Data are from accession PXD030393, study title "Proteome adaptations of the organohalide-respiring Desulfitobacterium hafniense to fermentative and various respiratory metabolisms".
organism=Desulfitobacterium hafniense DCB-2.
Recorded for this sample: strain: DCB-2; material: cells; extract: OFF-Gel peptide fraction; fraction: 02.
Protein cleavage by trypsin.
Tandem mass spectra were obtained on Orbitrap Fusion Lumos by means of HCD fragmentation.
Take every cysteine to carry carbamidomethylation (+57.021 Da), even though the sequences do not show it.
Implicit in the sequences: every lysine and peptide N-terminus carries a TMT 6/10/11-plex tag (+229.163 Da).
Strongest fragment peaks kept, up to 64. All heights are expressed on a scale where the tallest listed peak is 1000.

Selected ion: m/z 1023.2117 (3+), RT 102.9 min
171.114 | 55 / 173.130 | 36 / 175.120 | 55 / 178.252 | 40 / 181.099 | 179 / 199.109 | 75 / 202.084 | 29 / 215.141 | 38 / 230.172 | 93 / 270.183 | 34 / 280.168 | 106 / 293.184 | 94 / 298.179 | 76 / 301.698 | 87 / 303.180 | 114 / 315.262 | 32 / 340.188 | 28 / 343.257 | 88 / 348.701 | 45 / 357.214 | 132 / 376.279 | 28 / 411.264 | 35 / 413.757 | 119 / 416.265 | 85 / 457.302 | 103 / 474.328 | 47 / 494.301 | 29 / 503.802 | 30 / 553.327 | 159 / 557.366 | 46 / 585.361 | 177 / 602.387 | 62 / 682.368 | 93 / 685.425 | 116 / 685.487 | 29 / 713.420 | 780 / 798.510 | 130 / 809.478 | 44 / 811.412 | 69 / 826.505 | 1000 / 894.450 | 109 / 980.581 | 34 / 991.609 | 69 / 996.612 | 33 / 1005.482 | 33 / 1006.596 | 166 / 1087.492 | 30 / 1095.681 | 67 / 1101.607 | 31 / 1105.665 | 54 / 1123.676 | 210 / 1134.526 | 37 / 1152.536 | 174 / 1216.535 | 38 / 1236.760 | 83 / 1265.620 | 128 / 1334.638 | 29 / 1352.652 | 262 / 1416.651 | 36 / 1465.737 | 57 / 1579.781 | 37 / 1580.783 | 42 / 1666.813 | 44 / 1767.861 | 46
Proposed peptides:
- LNQQLPTVITSNLSLEEM[Oxidation]EEHLGAR (prob. 99%)
Formula: C128[13C]4H220N35[15N]O45S | Calculated mass: 3066.5859 Da | Error: +8.9 ppm | Share of listed intensity explained: 83% | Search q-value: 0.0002 | Protein match: IstB domain protein ATP-binding protein (Dhaf_2785, B8FX90) | Location: 217-241 | Organism: Desulfitobacterium hafniense
Interpreted peaks: LG internal = 171.114, y1 = 175.120, PT-H2O internal = 181.099, PT internal = 199.109, SN internal = 202.084, IT internal = 215.141, tag ion = 230.172, PTV-H2O internal = 280.168, PTV internal = 298.179, y3 = 303.180, a1 = 315.262, b1 = 343.257, LPTV internal = 411.264, y4 = 416.265, b2 = 457.302, y5 = 553.327, a3 = 557.366, b3 = 585.361, y6 = 682.368, a4 = 685.425, b4 = 713.420, a5 = 798.510, b5-NH3 = 809.478, y7 = 811.412, b5 = 826.505, y8-CH4SO = 894.450, b7-H2O = 1006.596, y9 = 1087.492, a8 = 1095.681, b8-H2O = 1105.665, b8 = 1123.676, y10-CH4SO = 1152.536, y10 = 1216.535, b9 = 1236.760, y11-CH4SO = 1265.620, y12-CH4SO = 1352.652, y12 = 1416.651, y13-CH4SO = 1465.737, y14-CH4SO = 1579.781, y14-CH4SO M+1 = 1580.783, y15-CH4SO = 1666.813, y16-CH4SO = 1767.861